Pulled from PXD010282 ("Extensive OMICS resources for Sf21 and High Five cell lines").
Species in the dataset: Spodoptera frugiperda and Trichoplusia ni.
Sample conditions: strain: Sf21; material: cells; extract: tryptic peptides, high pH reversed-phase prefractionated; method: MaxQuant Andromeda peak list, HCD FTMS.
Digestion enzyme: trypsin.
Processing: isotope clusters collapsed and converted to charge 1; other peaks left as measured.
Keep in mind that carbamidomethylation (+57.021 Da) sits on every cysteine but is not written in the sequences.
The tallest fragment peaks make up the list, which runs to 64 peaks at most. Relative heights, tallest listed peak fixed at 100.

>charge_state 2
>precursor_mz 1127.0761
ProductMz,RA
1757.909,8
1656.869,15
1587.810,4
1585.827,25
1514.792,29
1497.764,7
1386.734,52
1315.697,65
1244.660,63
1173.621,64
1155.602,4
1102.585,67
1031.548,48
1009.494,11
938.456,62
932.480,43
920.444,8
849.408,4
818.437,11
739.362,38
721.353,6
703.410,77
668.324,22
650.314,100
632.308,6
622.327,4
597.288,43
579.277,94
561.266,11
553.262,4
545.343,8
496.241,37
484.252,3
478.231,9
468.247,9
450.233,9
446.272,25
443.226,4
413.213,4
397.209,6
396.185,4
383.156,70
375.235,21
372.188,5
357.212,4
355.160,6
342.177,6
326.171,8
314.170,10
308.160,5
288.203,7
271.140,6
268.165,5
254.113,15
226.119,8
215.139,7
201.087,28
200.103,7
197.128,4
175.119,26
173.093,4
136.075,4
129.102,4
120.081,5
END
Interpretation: [-17.0265]-QAAELTAAQAAAAAVNDGTVASLR
Chance of being right: 0.99
Precursor mass error: -0.9 ppm | Cleavages seen: 20 of 23 | Source protein: Rho-associated protein kinase let-502 (LOC118273703, A0A9R0DTQ2) | Location: 566-589 | Species: Spodoptera frugiperda
Identified fragments: {"175.119": "y1", "288.203": "y2", "375.235": "y3", "446.272": "y4", "545.343": "y5", "703.410": "y7", "818.437": "y8", "932.480": "y9", "1031.548": "y10", "1102.585": "y11", "1173.621": "y12", "1244.660": "y13", "1315.697": "y14", "1386.734": "y15", "1514.792": "y16", "1585.827": "y17", "1656.869": "y18", "1757.909": "y19", "254.113": "b3", "383.156": "b4", "496.241": "b5", "597.288": "b6", "668.324": "b7", "739.362": "b8", "938.456": "b10", "1009.494": "b11", "1155.602": "y12-H2O", "1497.764": "y16-NH3", "478.231": "b5-H2O", "579.277": "b6-H2O", "650.314": "b7-H2O", "721.353": "b8-H2O", "849.408": "b9-H2O", "920.444": "b10-H2O", "226.119": "a3", "355.160": "a4", "468.247": "a5", "173.093": "internal-TA", "197.128": "internal-LT-H2O", "200.103": "internal-AQ", "201.087": "internal-AE", "215.139": "internal-LT", "271.140": "internal-AAQ", "314.170": "internal-AEL", "342.177": "internal-AAQA", "357.212": "internal-LTAA", "372.188": "internal-TAAQ"}